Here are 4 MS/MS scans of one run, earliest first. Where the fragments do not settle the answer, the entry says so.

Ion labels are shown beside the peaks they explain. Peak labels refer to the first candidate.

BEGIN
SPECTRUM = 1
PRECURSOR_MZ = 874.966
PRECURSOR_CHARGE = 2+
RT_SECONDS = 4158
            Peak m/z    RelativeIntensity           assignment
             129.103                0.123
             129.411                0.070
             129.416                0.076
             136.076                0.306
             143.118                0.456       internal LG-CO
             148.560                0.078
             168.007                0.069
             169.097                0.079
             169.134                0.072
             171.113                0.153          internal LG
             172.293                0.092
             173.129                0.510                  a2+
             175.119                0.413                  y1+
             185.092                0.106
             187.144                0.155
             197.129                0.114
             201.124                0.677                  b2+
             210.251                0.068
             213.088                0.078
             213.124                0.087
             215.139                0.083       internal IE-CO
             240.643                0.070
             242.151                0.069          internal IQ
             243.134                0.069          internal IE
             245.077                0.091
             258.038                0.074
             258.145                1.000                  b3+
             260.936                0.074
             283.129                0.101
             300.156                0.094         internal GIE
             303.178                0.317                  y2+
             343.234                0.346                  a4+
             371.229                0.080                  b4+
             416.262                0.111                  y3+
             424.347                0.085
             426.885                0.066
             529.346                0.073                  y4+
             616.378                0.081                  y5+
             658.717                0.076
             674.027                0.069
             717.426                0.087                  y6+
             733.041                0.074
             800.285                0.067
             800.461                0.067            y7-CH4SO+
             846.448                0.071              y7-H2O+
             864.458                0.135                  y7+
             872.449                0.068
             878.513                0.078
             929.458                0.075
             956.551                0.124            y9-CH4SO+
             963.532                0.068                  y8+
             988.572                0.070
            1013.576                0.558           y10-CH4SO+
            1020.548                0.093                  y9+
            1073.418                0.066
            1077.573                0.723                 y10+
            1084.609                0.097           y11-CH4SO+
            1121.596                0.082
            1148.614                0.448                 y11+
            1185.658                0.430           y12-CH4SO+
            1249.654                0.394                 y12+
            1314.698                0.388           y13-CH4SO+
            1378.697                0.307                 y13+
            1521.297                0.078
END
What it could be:
#1 SLGIETAGGVM[+15.9949]TSLIQR, 0.99
Mods: oxidation on M11; Intensity explained: 74%

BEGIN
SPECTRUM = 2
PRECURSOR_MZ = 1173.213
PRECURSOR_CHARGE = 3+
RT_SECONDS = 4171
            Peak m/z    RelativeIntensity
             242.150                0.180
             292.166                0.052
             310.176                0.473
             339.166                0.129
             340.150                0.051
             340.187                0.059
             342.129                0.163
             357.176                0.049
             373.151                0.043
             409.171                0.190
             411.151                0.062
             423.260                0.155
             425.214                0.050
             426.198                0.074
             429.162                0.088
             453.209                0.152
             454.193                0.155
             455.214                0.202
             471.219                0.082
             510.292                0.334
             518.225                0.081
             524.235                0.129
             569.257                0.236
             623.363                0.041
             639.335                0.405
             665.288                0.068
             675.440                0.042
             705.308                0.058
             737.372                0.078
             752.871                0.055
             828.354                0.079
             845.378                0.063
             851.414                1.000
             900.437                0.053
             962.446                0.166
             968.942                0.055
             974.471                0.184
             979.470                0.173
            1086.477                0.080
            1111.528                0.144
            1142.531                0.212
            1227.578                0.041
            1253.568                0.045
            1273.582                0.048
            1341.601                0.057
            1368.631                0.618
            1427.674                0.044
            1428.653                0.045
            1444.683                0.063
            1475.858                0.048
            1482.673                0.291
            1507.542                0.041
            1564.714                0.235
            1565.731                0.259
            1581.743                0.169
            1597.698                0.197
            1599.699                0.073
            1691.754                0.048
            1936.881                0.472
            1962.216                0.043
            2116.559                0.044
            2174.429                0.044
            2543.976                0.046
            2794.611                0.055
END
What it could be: unidentified

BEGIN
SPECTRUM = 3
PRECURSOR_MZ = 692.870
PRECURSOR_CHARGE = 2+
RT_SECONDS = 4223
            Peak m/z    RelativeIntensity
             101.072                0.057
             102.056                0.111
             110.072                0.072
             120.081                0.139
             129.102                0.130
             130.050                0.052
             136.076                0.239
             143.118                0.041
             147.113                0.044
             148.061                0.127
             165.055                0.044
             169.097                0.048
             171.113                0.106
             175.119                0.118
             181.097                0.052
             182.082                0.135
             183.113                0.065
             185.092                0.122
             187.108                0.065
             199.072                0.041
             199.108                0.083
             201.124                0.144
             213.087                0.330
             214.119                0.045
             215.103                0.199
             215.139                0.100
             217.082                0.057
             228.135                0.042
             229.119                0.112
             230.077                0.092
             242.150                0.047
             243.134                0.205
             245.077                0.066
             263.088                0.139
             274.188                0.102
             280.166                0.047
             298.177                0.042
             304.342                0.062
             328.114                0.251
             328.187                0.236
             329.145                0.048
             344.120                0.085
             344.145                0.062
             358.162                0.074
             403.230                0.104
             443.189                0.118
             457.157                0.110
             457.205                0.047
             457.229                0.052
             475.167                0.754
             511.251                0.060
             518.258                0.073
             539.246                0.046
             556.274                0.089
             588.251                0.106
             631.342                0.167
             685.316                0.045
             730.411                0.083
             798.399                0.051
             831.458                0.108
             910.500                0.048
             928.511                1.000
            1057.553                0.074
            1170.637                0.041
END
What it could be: no reliable match

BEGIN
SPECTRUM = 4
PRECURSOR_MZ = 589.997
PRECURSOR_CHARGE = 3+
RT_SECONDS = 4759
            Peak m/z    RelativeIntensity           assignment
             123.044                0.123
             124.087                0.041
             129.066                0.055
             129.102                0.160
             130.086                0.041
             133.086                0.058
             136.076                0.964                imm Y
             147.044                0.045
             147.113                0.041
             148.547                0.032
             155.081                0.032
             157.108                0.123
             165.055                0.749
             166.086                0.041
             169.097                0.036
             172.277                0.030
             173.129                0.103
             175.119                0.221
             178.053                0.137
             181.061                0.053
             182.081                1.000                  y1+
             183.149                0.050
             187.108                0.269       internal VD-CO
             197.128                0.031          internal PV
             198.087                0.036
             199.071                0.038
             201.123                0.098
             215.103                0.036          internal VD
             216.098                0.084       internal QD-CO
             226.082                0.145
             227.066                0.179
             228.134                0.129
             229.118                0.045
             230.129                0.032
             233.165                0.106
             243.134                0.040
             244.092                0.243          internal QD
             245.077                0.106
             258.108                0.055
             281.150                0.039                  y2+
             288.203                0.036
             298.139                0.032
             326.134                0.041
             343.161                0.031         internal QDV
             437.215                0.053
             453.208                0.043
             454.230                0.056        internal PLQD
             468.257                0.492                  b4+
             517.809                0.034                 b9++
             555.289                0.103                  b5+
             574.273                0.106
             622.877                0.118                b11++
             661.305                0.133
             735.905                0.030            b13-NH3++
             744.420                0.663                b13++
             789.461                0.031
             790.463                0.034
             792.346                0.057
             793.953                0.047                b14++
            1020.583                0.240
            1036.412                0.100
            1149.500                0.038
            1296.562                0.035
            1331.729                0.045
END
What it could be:
#1 RPVDSPLRLPLQDVY, 0.90
Mods: none; Intensity explained: 50%

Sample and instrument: For digestion, trypsin was used. What were the spectra measured on? Q Exactive.